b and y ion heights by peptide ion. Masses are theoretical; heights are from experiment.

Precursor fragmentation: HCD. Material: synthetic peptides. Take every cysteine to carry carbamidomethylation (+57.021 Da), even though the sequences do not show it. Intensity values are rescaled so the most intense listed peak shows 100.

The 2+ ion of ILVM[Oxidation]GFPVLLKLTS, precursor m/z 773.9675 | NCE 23
106.050  1% = y1,
207.098  3% = y2,
227.175  4% = b2,
326.244  3% = b3,
448.277  4% = y4,
473.279  5% = b4,
561.361  2% = y5,
670.922  6% = b12²⁺,
674.445  2% = y6,
677.369  7% = b6,
721.446  9% = b13²⁺,
774.422  100% = b7,
870.566  8% = y8,
873.490  3% = b8,
986.574  2% = b9,
1074.656  4% = y10,
1221.691  5% = y11,
1340.837  2% = b12

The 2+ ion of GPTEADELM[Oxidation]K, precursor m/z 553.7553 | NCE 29
147.113  22% = y1,
155.081  64% = b2,
256.129  38% = b3,
294.148  31% = y2,
385.172  10% = b4,
407.232  17% = y3,
426.194  1% = y7²⁺,
456.209  3% = b5,
476.718  5% = y8²⁺,
525.245  36% = y9²⁺,
536.275  20% = y4,
571.236  3% = b6,
651.302  44% = y5,
700.278  2% = b7,
722.339  100% = y6,
813.362  3% = b8,
851.382  73% = y7,
952.429  83% = y8,
960.398  3% = b9

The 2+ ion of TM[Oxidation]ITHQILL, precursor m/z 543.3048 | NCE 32
132.102  21% = y1,
245.186  27% = y2,
249.090  22% = b2,
300.644  2% = b5²⁺,
362.174  4% = b3,
364.673  100% = b6²⁺,
421.215  16% = b7²⁺,
463.222  3% = b4,
477.758  3% = b8²⁺,
600.281  15% = b5,
623.388  2% = y5,
724.435  2% = y6,
728.340  56% = b6,
837.519  5% = y7,
841.424  58% = b7,
954.508  11% = b8,
984.555  1% = y8